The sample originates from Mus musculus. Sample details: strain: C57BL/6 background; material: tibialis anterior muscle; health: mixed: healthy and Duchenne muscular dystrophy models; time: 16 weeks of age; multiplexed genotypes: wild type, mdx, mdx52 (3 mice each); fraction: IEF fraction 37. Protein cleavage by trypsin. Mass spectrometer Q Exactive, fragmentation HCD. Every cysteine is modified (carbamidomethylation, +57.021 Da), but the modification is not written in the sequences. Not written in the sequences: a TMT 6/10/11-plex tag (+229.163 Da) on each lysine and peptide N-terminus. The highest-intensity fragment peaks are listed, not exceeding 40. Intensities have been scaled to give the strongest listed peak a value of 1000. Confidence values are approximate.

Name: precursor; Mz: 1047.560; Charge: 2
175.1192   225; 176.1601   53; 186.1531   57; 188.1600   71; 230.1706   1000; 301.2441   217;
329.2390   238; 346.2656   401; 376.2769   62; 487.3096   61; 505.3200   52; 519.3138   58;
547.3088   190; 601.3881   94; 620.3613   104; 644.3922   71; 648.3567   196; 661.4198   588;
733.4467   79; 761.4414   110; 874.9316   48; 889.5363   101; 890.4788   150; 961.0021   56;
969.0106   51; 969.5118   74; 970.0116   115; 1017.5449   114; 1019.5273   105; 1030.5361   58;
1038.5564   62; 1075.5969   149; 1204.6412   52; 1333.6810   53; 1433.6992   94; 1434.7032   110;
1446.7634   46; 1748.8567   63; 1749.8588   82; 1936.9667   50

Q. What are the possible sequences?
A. VW[Dioxidation]TIEEGELDKER
Assignment confidence: 90%
Other contenders: n/a

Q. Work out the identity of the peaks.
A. 230.1706 (whole tag), 661.4198 (y3), 329.2390 (b1), 175.1192 (y1), 301.2441 (a1), 648.3567 (b3), 547.3088 (b2), 890.4788 (b5), 1075.5969 (y7), 761.4414 (b4), 1434.7032 (b10 13C), 1019.5273 (b6), 620.3613 (a3), 889.5363 (y5), 1433.6992 (b10), 1749.8588 (y12-NH3 13C), 733.4467 (a4), 644.3922 (y3-NH3), 1748.8567 (y12-NH3), 1038.5564 (precursor-H2O^2+), 487.3096 (internal KE), 519.3138 (a2), 1333.6810 (y9), 1204.6412 (y8), 874.9316 (y12-NH3^2+), 1446.7634 (y10)

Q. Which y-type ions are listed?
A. y1, y3, y5, y7, y8, y9 and y10.

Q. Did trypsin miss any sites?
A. 1 missed: after K11.

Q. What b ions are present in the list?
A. b1, b2, b3, b4, b5, b6 and b10.